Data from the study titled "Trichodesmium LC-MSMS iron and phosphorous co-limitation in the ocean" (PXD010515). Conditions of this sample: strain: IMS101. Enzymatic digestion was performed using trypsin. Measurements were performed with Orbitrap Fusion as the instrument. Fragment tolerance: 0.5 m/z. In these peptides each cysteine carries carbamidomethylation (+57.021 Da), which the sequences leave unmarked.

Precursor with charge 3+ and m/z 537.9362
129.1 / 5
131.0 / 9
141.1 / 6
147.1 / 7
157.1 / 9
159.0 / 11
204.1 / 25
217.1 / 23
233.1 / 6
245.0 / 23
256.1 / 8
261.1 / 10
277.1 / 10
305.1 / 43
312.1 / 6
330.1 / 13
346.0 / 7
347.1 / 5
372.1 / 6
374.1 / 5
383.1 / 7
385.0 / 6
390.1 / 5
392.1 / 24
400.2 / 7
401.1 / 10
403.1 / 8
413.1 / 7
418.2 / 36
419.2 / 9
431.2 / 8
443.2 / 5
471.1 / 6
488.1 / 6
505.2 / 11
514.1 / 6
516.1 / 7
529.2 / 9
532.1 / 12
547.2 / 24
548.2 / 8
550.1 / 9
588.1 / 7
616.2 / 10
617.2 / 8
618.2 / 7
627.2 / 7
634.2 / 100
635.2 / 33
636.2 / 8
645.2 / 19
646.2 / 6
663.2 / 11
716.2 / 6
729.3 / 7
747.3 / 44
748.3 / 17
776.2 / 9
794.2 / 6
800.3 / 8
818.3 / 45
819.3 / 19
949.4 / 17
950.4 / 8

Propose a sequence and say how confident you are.
1) GTDEFLMALSELTGK [very strong, 99%]

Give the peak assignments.
129.1	y1-H2O+
131.0	a2+
141.1	b2-H2O+
147.1	y1+
159.0	b2+
204.1	y2+
256.1	b3-H2O+
305.1	y3+
374.1	y7++
385.0	b4-H2O+
400.2	y4-H2O+
403.1	b4+
418.2	y4+
419.2	y4+ M+1
529.2	y5-H2O+
547.2	y5+
548.2	y5+ M+1
550.1	b5+
616.2	y6-H2O+
634.2	y6+
635.2	y6+ M+1
645.2	b6-H2O+ or b12-H2O++
663.2	b6+
729.3	y7-H2O+
747.3	y7+
748.3	y7+ M+1
776.2	b7-H2O+
794.2	b7+
818.3	y8+
819.3	y8+ M+1
949.4	y9+
950.4	y9+ M+1

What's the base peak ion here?
The ion y6+ accounts for m/z 634.2: the last 6 residues (SELTGK), charge 1+.

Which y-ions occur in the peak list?
y1, y2, y3, y4, y5, y6, y7, y8 and y9.

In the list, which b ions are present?
b2, b4, b5, b6 and b7.

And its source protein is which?
Nitrogenase molybdenum-iron protein beta chain (nifK, O84930), residues 319 to 333.